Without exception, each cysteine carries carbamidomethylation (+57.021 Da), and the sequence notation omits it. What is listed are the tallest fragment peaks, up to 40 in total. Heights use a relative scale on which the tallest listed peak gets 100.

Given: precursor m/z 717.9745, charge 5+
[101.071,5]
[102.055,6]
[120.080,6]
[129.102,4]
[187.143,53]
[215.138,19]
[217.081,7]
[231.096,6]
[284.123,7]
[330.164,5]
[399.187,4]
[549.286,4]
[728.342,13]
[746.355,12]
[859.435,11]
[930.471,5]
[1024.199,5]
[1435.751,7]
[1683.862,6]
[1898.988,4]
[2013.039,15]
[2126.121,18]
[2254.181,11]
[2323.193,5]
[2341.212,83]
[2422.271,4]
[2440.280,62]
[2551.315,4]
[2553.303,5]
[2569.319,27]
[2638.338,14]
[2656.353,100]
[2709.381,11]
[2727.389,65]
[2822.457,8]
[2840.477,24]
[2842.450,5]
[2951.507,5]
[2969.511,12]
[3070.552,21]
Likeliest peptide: TLDSVTELASEVSQLNTIKEHLEEEIKHHQK
Estimated probability: 99%
Molecular formula: C154H253N43O55 | Calculated monoisotopic mass: 3584.8322 Da | Intensity explained: 95% | Order taken from the database: T1-L2, S4-V5, T17-K27, H28-K31
Annotation:
[101.071,5] <Imm-Q>
[102.055,6] <Imm-E>
[120.080,6] <n/a>
[129.102,4] <y1-H2O>
[187.143,53] <a2>
[215.138,19] <b2>
[217.081,7] <int SE>
[231.096,6] <int TE>
[284.123,7] <n/a>
[330.164,5] <b3>
[399.187,4] <b4-H2O>
[549.286,4] <y4>
[728.342,13] <b7-H2O>
[746.355,12] <b7>
[859.435,11] <b8>
[930.471,5] <b9>
[1024.199,5] <y26+++>
[1435.751,7] <n/a>
[1683.862,6] <n/a>
[1898.988,4] <y15>
[2013.039,15] <y16>
[2126.121,18] <y17>
[2254.181,11] <y18>
[2323.193,5] <y19-H2O>
[2341.212,83] <y19>
[2422.271,4] <y20-H2O>
[2440.280,62] <y20>
[2551.315,4] <y21-H2O>
[2553.303,5] <n/a>
[2569.319,27] <y21>
[2638.338,14] <y22-H2O>
[2656.353,100] <y22>
[2709.381,11] <y23-H2O>
[2727.389,65] <y23>
[2822.457,8] <y24-H2O>
[2840.477,24] <y24>
[2842.450,5] <n/a>
[2951.507,5] <y25-H2O>
[2969.511,12] <y25>
[3070.552,21] <y26>

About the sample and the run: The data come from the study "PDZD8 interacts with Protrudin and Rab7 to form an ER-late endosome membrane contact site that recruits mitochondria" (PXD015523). The sample comes from Homo sapiens. Sample details: strain: HCT116; material: cells; treatment: DSP crosslinking; extract: immunoprecipitation, on-bead tryptic digest. For digestion, trypsin was used. Instrument for these spectra: Q Exactive Plus. Note that fragments of known charge are reported as if singly charged.